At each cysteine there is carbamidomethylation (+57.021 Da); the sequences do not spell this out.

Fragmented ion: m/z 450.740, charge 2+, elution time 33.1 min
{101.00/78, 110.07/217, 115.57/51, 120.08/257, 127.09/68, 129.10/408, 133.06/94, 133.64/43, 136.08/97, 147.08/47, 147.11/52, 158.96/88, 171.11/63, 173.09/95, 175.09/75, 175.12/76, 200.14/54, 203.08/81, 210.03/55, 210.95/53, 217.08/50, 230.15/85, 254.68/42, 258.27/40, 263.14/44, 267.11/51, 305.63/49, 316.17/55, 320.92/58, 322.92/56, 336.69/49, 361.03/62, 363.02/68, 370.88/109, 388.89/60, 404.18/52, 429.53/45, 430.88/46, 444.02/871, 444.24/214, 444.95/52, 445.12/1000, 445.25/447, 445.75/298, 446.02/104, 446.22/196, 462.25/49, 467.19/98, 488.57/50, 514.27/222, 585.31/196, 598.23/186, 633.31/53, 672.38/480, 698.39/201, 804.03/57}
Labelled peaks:
- y1 +R, 175.12
- y5, 514.27
- y6 +A, 585.31
- y7 +L, 698.39
- b2 +AM, 203.08
- b3 +L, 316.17
- a2, 175.09
Best candidate: AMLAPGNAR
Confidence in the match: 0.65
Observed mass: 899.465 Da

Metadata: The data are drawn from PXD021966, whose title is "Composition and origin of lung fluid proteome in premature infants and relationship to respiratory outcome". The sample originates from Homo sapiens. Conditions of this sample: material: tracheal aspirate; clinical group: intubated premature infant with lung injury. The digest was prepared with trypsin. Setup: Q Exactive, HCD.